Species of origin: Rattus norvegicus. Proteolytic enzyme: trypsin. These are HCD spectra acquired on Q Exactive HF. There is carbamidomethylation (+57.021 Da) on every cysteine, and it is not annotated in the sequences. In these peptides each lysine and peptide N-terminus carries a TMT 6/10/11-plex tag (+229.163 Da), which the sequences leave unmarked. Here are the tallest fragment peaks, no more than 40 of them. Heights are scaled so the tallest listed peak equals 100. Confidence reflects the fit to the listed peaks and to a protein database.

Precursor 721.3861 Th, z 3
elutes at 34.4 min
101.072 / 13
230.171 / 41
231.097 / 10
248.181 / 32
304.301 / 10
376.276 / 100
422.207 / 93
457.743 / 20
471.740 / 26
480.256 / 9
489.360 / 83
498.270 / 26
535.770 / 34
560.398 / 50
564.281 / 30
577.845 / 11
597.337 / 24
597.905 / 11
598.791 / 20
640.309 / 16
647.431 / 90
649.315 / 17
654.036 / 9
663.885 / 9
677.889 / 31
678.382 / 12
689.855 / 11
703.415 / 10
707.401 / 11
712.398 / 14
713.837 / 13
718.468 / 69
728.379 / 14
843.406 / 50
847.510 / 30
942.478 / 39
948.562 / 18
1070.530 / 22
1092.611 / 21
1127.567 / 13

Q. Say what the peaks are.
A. immonium Q = 101.072; cleaved tag = 230.171; internal-TE = 231.097; y1 = 376.276; b5^2 = 422.207; b6^2 = 471.740; b2-H2O = 480.256; y2 = 489.360; b2 = 498.270; b7^2 = 535.770; y3 = 560.398; b8^2 = 564.281; b3 = 597.337; b9-H2O^2 = 598.791; y4 = 647.431; b10-H2O^2 = 649.315; b11-H2O^2 = 713.837; y5 = 718.468; b4 = 728.379; b5 = 843.406; y6 = 847.510; b6 = 942.478; y7 = 948.562; b7 = 1070.530; y9 = 1092.611

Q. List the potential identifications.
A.
  MHVMDVQGSTEASAIK, 99%

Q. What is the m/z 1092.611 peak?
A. m/z 1092.611, ion y9, the last 9 residues (GSTEASAIK), charge 1+.

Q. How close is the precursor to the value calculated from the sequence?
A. Theory gives m/z 721.3832; the error is then +4.1 ppm.

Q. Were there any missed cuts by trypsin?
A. There are none.

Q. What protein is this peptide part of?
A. Protein disulfide-isomerase A4 (Pdia4, P38659), residues 369 to 384.